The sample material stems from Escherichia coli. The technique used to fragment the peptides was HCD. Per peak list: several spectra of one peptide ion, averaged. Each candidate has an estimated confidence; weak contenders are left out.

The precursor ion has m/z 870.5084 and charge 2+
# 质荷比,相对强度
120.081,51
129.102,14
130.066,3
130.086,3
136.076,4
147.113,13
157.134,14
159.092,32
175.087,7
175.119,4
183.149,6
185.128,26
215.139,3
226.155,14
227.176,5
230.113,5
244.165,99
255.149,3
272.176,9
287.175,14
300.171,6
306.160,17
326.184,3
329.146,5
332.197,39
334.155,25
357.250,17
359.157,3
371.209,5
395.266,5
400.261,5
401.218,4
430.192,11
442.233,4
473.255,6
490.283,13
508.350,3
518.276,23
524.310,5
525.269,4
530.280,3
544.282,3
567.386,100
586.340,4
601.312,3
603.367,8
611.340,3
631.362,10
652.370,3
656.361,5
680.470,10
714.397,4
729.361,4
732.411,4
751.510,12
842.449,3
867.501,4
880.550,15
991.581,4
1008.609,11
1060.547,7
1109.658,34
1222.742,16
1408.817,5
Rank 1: ALFWLTQEAIPLLPK
Conf.: high
Lower-ranked matches: none found
Mods: none | Calculated mass: 1739.0022 Da | Source protein: Uncharacterized oxidoreductase YghA (yghA, P0AG84) | Protein's organism: Escherichia coli | Residues the ladder does not order: A1-L2, P11-L12
Ions assigned: Imm-F (120.081) | y_1-H2O (129.102) | y_1-NH3 (130.086) | y_1 (147.113) | a_2 (157.134) | Imm-W (159.092) | b_2 (185.128) | int LT (215.139) | y_2-H2O (226.155) | int LL (227.176) | int TQ (230.113) | y_2 (244.165) | int WL-CO (272.176) | int WL (300.171) | int FW-CO (306.160) | int QEA (329.146) | b_3 (332.197) | int FW (334.155) | y_3 (357.250) | int TQE (359.157) | int AIPL (395.266) | int WLT (401.218) | int TQEA (430.192) | int QEAI (442.233) | a_4 (490.283) | b_4 (518.276) | y_5 (567.386) | a_5 (603.367) | b_5 (631.362) | y_6 (680.470) | b_6-H2O (714.397) | b_6 (732.411) | y_7 (751.510) | b_7-H2O (842.449) | y_8 (880.550) | y_9-NH3 (991.581) | y_9 (1008.609) | b_9 (1060.547) | y_10 (1109.658) | y_11 (1222.742) | y_12 (1408.817)